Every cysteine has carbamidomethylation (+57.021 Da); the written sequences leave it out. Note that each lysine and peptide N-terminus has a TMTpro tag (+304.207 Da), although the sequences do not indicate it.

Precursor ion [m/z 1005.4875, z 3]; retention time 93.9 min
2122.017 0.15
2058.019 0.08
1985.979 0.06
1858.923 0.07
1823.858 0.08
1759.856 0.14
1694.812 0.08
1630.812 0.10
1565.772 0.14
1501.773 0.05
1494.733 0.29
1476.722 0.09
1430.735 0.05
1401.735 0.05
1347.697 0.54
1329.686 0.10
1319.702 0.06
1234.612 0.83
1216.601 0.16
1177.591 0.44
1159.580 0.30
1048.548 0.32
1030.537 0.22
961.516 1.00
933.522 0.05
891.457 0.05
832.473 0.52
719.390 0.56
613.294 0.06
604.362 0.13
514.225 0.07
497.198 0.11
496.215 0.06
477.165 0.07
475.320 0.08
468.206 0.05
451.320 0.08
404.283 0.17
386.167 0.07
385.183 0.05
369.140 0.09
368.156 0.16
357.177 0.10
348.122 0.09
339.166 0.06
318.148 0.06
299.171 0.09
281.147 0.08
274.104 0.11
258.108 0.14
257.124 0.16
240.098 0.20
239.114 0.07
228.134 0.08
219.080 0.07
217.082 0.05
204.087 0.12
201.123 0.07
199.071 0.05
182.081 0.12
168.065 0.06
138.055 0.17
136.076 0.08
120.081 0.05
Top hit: VAEDLESEGLM(ox)AEEVQAVQQQEVY (confidence 99%)
Mods: oxidation on M11 | Chemical formula: C122[13C]7H205N29[15N]2O49S | Intensity explained: 88% | Bond coverage: 17 of 23 | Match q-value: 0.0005 | Cleavage: one end was not made by the enzyme | Residues the ladder does not order: V15-A17, V18-E22
Annotation:
ion	m/z
b6	961.516
b9	1234.612
b4	719.390
b10	1347.697
b5	832.473
b8	1177.591
b7	1048.548
b8-H2O	1159.580
b11	1494.733
b7-H2O	1030.537
int QE-H2O	240.098
b1	404.283
int QQE-H2O	368.156
b9-H2O	1216.601
int QQ	257.124
b17	2122.017
b12	1565.772
int QE	258.108
b14-CH4SO	1759.856
b3	604.362
y1	182.081
int SEG	274.104
b10-H2O	1329.686
b13-CH4SO	1630.812
int EVQ	357.177
int M(ox)AE	348.122
int VQA	299.171
b11-H2O	1476.722
y2	281.147
b17-CH4SO	2058.019
b2	475.320
int VQ	228.134
b14	1823.858
Y immonium	136.076
b13	1694.812
b15-CH4SO	1858.923
int M(ox)AEE	477.165
int QQE	386.167
int QQQE	514.225
int M(ox)A	219.080
a10	1319.702
int GLM(ox)	318.148
int EVQ-H2O	339.166
b12-CH4SO	1501.773
a6	933.522
int ES-H2O	199.071
int ES	217.082
int QQQ	385.183
b11-CH4SO	1430.735

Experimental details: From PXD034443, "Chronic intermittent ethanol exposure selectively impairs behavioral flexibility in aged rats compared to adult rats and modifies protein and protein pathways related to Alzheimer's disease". Species sampled: Rattus norvegicus. The sample: material: hippocampus; time: young adult (8 weeks old at start); tmt mix: ethanol gavage and water gavage rats; fraction: 24. The peptides result from digestion with trypsin. Acquisition was done on Q Exactive HF.